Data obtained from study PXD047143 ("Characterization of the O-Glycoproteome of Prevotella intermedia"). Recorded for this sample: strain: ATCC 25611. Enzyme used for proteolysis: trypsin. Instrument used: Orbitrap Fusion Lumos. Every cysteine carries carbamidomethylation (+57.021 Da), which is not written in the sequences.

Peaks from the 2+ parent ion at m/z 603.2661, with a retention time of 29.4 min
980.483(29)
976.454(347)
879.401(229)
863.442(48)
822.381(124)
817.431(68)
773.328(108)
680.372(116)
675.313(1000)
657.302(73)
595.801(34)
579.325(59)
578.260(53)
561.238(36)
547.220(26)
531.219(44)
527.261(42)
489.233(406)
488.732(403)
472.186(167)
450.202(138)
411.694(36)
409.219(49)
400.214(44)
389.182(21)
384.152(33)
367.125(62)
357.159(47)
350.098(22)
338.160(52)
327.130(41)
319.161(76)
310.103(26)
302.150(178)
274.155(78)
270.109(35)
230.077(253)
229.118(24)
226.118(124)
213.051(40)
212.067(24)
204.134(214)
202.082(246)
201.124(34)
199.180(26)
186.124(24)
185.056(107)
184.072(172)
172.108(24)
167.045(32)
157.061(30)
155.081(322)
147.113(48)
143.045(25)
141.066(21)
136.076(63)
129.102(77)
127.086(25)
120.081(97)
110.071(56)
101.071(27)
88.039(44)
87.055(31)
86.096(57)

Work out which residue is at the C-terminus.
Lysine, K.

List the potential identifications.
NDPGFPQMDGK (prob. 99%)

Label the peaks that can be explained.
  147.113 y1
  204.134 y2
  319.161 y3
  450.202 y4
  578.260 y5
  675.313 y6
  338.160 y6 2+
  822.381 y7
  411.694 y7 2+
  879.401 y8
  976.454 y9
  488.732 y9 2+
  230.077 b2
  327.130 b3
  384.152 b4
  531.219 b5
  129.102 y1-H2O
  186.124 y2-H2O
  561.238 y5-NH3
  657.302 y6-H2O
  212.067 b2-H2O
  213.051 b2-NH3
  310.103 b3-NH3
  367.125 b4-NH3
  87.055 a1
  202.082 a2
  127.086 int. PG-CO
  155.081 int. PG
  226.118 int. PQ
  270.109 int. DPG
  302.150 int. PGF
  357.159 int. PQM
  472.186 int. PQMD
  527.261 int. PGFPQ
  88.039 immonium D
  101.071 immonium Q
  120.081 immonium F
  489.233 y9 2+ isotope

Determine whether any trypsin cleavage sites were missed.
Missed sites: 0.